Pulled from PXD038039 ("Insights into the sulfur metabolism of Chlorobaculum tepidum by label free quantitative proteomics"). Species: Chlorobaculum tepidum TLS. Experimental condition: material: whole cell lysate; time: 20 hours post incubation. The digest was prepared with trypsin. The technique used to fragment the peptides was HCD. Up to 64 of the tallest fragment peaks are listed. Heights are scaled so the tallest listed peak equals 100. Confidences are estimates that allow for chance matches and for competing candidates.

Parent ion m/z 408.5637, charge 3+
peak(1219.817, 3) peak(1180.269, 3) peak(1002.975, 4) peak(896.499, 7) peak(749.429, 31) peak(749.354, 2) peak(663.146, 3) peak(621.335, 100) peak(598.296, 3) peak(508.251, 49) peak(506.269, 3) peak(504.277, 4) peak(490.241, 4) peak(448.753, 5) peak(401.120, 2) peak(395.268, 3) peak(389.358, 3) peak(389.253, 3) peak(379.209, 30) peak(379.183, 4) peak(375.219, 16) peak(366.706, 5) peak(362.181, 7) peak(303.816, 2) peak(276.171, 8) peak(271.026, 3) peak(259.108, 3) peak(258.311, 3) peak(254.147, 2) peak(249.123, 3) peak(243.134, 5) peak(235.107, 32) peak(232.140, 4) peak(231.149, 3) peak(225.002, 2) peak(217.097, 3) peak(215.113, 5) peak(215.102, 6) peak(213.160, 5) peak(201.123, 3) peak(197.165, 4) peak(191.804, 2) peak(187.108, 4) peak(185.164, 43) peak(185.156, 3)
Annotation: 232.140 [y2], 379.209 [y3], 508.251 [y4], 621.335 [y5], 749.429 [y6], 375.219 [y6(2+)], 896.499 [y7], 448.753 [y7(2+)], 506.269 [y8(2+)], 213.160 [b2], 215.113 [y2-NH3], 362.181 [y3-NH3], 490.241 [y4-H2O], 366.706 [y6-NH3(2+)], 185.164 [a2], 187.108 [internal-VD-CO], 215.102 [internal-VD], 243.134 [internal-LE], 276.171 [internal-FK], 389.253 [internal-FKL]
Putative peptide: LVDFKLEFGR (prob. 0.99)
Molecular formula: C58H90N14O15; Protein match: Phosphoribosylaminoimidazole-succinocarboxamide synthase (purC, Q8KDT4); Species: Chlorobaculum tepidum; Neutral mass: 1222.669 Da; Stretches of unproven order: L1-V2, G9-R10